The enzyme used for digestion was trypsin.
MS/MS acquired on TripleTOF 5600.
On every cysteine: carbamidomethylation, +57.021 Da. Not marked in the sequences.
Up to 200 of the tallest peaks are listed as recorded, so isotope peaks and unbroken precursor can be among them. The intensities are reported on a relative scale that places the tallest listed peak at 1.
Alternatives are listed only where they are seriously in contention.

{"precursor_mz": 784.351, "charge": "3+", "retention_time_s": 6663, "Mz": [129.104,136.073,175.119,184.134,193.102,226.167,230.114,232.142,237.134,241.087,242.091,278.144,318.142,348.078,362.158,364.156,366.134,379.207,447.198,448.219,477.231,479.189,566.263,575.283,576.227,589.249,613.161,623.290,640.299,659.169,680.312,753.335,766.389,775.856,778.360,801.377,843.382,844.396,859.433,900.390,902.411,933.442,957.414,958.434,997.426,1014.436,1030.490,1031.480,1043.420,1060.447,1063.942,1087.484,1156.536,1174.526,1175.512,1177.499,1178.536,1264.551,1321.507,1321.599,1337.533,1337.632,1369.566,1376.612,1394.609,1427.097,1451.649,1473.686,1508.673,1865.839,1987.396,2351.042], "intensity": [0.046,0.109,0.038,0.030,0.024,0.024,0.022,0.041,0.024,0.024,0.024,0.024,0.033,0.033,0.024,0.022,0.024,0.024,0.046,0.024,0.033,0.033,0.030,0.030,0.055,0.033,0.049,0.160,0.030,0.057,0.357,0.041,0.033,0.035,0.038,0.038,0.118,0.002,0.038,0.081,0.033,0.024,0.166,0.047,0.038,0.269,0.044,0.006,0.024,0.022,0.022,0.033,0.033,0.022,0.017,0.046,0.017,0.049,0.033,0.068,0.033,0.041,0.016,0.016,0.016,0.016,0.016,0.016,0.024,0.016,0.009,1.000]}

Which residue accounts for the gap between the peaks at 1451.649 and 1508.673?
The separation is 57.024, consistent with glycine (G) at residue mass 57.021.

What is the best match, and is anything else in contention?
  PKPYGEETQGSYGGGYGGGNYGR	0.98

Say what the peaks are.
2351.04: precursor+, 680.31: y7+, 1014.44: y11+, 957.41: y10+, 623.29: y6+, 843.38: y8+, 136.07: imm Y, 900.39: y9+, 576.23: int PYGEE, 1264.55: y13+, 1177.50: y12+, 1030.49: b9+, 232.14: y2+, 175.12: y1+, 801.38: b7+, 778.36: precursor-H2O+++, 997.43: y11-NH3+, 318.14: int PYG, 589.25: y12++, 902.41: b8+, 1087.48: b10+, 1156.54: b11-H2O+, 566.26: y5+, 1508.67: b15+, 230.11: int TQ, 1060.45: b21++, 1174.53: b11+, 1376.61: b13-H2O+, 1394.61: b13+, 1451.65: b14+

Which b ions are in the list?
b7, b8, b9, b10, b11, b13, b14, b15 and b21.